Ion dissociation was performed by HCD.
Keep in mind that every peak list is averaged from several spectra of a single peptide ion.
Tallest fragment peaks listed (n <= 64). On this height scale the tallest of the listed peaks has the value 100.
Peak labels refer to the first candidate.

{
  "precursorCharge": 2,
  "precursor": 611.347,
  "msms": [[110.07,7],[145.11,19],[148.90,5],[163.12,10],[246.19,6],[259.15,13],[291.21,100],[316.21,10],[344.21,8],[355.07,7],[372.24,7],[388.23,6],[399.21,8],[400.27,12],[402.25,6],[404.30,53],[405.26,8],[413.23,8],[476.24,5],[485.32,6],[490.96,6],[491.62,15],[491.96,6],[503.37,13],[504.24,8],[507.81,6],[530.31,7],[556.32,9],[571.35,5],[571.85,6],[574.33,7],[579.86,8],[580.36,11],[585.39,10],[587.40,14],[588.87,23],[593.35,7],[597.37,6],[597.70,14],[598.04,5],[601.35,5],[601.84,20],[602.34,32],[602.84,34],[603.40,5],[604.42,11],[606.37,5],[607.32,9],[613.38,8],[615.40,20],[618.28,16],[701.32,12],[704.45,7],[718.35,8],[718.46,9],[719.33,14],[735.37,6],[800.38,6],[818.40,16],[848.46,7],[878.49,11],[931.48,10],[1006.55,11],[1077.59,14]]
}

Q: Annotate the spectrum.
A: [(291.21, "y1"), (404.30, "y2"), (503.37, "y3"), (604.42, "y4"), (718.46, "y5"), (878.49, "y6"), (1006.55, "y8"), (344.21, "b3"), (504.24, "b4"), (618.28, "b5"), (719.33, "b6"), (818.40, "b7"), (931.48, "b8"), (701.32, "b6-H2O"), (800.38, "b7-H2O"), (316.21, "a3"), (476.24, "a4"), (602.34, "parent-H2O++"), (602.84, "parent-NH3++"), (145.11, "intact tag")]

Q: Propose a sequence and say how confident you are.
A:
1. (+144.10)-AGAC(+57.02)NTVIK(+144.10) (confidence 99%)

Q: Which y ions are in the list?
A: y1, y2, y3, y4, y5, y6 and y8.

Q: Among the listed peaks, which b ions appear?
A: b3, b4, b5, b6, b7 and b8.